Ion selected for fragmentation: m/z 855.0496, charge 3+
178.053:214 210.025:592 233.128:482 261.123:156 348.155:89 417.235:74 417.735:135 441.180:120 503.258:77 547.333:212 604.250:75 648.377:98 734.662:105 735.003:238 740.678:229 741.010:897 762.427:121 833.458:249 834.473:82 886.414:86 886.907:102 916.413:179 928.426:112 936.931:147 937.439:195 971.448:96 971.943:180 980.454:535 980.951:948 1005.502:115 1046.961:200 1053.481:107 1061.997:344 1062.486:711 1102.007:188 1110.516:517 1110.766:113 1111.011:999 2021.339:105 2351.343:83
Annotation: no ion series assigned
Putative IDs: unassigned

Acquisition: Species listed for the study: Leishmania tarentolae and Trypanosoma cruzi cruzi. The protease used was trypsin. MS/MS acquired on Q Exactive.